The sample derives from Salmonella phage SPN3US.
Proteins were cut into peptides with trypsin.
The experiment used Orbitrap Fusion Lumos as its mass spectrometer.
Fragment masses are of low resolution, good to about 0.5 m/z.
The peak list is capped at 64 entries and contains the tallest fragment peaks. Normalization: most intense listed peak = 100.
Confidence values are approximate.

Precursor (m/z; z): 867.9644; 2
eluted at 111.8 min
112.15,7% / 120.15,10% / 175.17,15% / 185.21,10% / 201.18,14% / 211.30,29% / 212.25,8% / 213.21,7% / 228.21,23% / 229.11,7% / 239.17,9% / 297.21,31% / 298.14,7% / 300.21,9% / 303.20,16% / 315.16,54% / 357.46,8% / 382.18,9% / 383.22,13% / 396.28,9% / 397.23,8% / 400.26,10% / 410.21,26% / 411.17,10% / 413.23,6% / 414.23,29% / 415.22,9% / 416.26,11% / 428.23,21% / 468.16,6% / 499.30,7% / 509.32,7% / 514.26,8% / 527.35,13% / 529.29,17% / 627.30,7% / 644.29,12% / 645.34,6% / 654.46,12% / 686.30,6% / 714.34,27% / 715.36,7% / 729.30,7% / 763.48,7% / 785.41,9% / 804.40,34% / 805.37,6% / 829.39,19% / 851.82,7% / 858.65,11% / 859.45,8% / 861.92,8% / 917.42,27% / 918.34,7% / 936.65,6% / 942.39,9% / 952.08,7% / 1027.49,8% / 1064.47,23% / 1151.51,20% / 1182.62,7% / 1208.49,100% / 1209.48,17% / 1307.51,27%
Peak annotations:
175.17: y1+ +R
303.20: y2+ +Q
416.26: y3+ +I
529.29: y4+ +L
644.29: y5+ +D
804.40: y6+ +C[Carbamidomethyl]
917.42: y7+ +I
1064.47: y8+ +F
1151.51: y9+ +S
1208.49: y10+ +G
228.21: b2+ +IN
315.16: b3+ +S
428.23: b4+ +L
527.35: b5+ +V
627.30: y5-NH3+
297.21: b3-H2O+
410.21: b4-H2O+
509.32: b5-H2O+
400.26: a4+
499.30: a5+
120.15: imm F
645.34: y5+ iso1
805.37: y6+ iso1
918.34: y7+ iso1
1209.48: y10+ iso1
Peptide call: INSLVGSFIC[Carbamidomethyl]DLIQR (0.99)
Modifications: carbamidomethylation on C10 | Elemental formula: C76H127N21O23S | Precursor error: +0.5 ppm | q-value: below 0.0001 | Measured neutral mass: 1733.914 Da | Order not fixed by the main ion series: I1-N2